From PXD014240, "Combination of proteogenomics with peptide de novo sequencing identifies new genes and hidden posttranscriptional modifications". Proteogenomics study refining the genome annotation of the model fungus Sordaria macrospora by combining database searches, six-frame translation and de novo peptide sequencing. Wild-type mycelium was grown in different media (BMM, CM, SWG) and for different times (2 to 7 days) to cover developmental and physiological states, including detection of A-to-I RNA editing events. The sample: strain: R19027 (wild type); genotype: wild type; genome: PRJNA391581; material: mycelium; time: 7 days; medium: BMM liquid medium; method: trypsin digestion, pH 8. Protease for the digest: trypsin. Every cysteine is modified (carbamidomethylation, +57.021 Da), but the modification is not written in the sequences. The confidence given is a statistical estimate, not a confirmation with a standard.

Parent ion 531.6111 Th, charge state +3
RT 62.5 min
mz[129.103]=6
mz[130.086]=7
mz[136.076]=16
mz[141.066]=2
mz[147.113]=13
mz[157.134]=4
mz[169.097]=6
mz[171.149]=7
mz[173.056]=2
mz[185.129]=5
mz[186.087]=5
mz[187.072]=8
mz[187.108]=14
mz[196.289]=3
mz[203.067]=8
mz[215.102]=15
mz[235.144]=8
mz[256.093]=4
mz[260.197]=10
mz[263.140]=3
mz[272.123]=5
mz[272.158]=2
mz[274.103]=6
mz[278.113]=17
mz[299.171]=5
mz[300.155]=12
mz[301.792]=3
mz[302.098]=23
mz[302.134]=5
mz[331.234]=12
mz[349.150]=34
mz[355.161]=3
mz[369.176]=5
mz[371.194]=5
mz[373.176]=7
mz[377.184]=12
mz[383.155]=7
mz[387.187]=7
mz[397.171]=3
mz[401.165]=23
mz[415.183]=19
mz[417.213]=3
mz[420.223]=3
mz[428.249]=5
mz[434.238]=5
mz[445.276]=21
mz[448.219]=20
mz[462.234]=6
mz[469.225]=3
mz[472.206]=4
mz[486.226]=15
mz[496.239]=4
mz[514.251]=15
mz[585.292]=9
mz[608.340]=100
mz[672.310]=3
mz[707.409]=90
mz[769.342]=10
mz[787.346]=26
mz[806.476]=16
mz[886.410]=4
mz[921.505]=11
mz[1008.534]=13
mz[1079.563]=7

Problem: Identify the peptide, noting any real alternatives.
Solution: VDGEIASDVVYNAIK (99%)

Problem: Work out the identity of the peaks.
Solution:
y1	147.113
y2	260.197
y3	331.234
y4	445.276
y5	608.340
y6	707.409
y7	806.476
y8	921.505
y9	1008.534
y10	1079.563
b2	215.102
b3	272.123
b4	401.165
b5	514.251
b6	585.292
b8	787.346
b9	886.410
y1-18	129.103
y1-17	130.086
y4-17	428.249
b4-18	383.155
b5-18	496.239
b8-18	769.342
a2	187.108
int(IA-28)	157.134
int(DG)	173.056
int(IA)	185.129
int(NA)	186.087
int(GE)	187.072
int(SD)	203.067
int(VY-28)	235.144
int(ASD-18)	256.093
int(VY)	263.140
int(IAS)	272.158
int(ASD)	274.103
int(YN)	278.113
int(NAI)	299.171
int(GEI)	300.155
int(DGE)	302.098
int(SDV)	302.134
int(YNA)	349.150
int(GEIA)	371.194
int(VYN)	377.184
int(IASD)	387.187
int(DGEI)	415.183
int(VYNA)	448.219
int(YNAI)	462.234
imm(Y)	136.076

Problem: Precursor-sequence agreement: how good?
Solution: With a calculated m/z of 531.6104, the error comes to +1.3 ppm.

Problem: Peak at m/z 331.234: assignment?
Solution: The peak at m/z 331.234 belongs to y3, i.e. the last 3 residues (AIK), charge 1+.

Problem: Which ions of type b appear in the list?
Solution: b2, b3, b4, b5, b6, b8 and b9.

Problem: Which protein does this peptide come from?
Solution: NADP-dependent oxidoreductase domain-containing protein (SMACR_04649, A0A8S8ZGR5), residues 134 to 148.